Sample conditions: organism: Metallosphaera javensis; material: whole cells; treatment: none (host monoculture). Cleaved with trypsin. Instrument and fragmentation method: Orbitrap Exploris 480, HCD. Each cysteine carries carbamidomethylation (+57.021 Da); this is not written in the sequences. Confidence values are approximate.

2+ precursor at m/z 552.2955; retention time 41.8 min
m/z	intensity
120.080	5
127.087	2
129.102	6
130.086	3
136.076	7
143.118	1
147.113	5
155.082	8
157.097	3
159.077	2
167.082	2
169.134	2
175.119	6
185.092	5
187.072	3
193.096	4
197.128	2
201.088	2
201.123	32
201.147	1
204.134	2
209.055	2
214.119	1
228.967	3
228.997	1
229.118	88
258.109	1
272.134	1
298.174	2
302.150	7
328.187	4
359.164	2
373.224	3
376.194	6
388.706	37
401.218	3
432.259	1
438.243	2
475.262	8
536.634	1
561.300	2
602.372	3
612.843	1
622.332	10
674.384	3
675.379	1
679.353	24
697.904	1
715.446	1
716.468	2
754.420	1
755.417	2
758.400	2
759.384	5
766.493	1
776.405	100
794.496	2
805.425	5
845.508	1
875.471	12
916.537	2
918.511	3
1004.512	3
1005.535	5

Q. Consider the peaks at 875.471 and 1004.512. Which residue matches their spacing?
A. The residue mass of glutamate (E) is 129.043, which matches the gap of 129.041.

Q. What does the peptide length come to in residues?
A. It contains 10 residues.

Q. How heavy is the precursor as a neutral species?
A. 1102.576 Da, the result of (m/z minus 1.00728) times 2.

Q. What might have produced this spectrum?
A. VEVPGFVSNR
Match probability: 99%

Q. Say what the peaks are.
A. 120.080 = imm F, 127.087 = int. PG-CO, 155.082 = int. PG, 169.134 = int. VP-CO, 175.119 = y1, 197.128 = int. VP, 201.123 = a2, 229.118 = b2, 272.134 = y2-NH3, 302.150 = int. PGF, 328.187 = b3, 359.164 = y3-NH3, 376.194 = y3, 388.706 = y7++, 401.218 = int. VPGF, 438.243 = y8++, 475.262 = y4, 622.332 = y5, 679.353 = y6, 758.400 = y7-H2O, 759.384 = y7-NH3, 776.405 = y7, 875.471 = y8, 1004.512 = y9